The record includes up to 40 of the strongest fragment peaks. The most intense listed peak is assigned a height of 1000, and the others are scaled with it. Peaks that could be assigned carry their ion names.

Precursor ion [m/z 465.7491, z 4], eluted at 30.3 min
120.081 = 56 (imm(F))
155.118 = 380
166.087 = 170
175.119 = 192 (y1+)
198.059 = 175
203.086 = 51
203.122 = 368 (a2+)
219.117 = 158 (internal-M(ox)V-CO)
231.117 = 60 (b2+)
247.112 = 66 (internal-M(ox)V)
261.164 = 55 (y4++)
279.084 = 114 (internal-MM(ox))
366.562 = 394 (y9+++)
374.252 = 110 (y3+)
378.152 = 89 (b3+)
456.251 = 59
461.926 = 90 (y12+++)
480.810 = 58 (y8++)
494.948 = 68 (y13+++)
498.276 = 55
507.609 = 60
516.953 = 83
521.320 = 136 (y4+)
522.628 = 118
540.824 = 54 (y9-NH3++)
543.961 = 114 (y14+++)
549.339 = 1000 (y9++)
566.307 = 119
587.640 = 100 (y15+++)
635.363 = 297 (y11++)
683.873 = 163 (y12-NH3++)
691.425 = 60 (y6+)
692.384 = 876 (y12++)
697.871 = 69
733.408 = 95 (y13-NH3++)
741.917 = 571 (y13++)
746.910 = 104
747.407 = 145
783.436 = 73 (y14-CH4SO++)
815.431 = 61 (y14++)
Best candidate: VMM(ox)VNGDHRIGIFAKR
How sure: leaning
Close rivals: VM(ox)MVNGDHRIGIFAKR [doubtful]
Protein's organism: Homo sapiens; Precursor neutral mass: 1858.967 Da

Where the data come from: Organism: Homo sapiens. The study seeks proteins that interact with EZH2 in the multiple myeloma cell line RPMI8226. Cells transfected with HA-tagged EZH2 were immunoprecipitated with an anti-HA antibody, the precipitate separated by SDS-PAGE, and stained bands analysed by LC-MS/MS; the two runs appear to be search results for bands containing EZH2 and AP2alpha. Sample details: strain: RPMI8226; material: myeloma cell line immunoprecipitate; genotype: transfected with HA-EZH2 plasmid; treatment: anti-HA immunoprecipitation (bait HA-EZH2); extract: anti-HA immunoprecipitate, SDS-PAGE gel band, trypsin digest. Proteolysis: trypsin. Measured on LTQ Orbitrap (HCD).